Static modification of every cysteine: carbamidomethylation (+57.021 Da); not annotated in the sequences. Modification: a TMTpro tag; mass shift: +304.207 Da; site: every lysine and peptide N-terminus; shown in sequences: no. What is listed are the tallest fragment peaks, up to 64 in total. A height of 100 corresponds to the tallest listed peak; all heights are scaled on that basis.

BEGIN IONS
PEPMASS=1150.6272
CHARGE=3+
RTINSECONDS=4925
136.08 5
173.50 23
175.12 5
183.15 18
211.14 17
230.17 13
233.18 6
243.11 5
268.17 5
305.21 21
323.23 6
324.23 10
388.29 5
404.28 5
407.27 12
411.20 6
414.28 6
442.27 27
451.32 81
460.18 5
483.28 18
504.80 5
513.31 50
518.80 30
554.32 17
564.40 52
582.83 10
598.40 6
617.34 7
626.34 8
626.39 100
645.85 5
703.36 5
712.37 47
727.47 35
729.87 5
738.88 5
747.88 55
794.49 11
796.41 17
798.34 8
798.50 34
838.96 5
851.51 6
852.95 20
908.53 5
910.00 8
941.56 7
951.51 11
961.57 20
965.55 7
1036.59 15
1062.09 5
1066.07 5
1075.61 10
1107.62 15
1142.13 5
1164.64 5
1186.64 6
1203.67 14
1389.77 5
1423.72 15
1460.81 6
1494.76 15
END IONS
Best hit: HALPAGGGAAGSGDAPLLTAASVQNYAYLK
Match confidence: near certain, 99%
Modified residues: only the fixed ones
Elemental formula: C142[13C]14H247N37[15N]4O46
Bond coverage: 24 of 29
Species: Rattus norvegicus
Residues the ladder does not order: P4-A5, G13-D14, L18-A20, S22-V23
Matched peaks: 136.08 = Y immonium | 183.15 = internal LP-CO | 211.14 = internal LP | 243.11 = internal QN | 305.21 = tag ion | 324.23 = internal PLL | 411.20 = internal PAGGGA | 414.28 = a1 | 442.27 = b1 | 451.32 = y1 | 483.28 = b8^2+ | 513.31 = b2 | 518.80 = b9^2+ | 554.32 = b10^2+ | 564.40 = y2 | 582.83 = b11^2+ | 598.40 = a3 | 617.34 = b12-H2O^2+ | 626.34 = b12^2+ | 626.39 = b3 | 645.85 = b13-H2O^2+ | 703.36 = b14-H2O^2+ | 712.37 = b14^2+ | 727.47 = y3 | 738.88 = b15-H2O^2+ | 747.88 = b15^2+ | 794.49 = b5 | 796.41 = b16^2+ | 798.50 = y4 | 851.51 = b6 | 852.95 = b17^2+ | 908.53 = b7 | 961.57 = y5 | 965.55 = b8 | 1036.59 = b9 | 1075.61 = y6 | 1107.62 = b10 | 1164.64 = b11 | 1186.64 = y7-NH3 | 1203.67 = y7 | 1389.77 = y9 | 1423.72 = b14 | 1460.81 = y10 | 1494.76 = b15

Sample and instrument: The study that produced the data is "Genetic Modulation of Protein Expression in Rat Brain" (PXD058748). The biological source of the sample is Rattus norvegicus. Sample details: material: whole brain. The proteins had been digested by trypsin. Tandem mass spectra were obtained on Orbitrap Fusion by means of HCD fragmentation.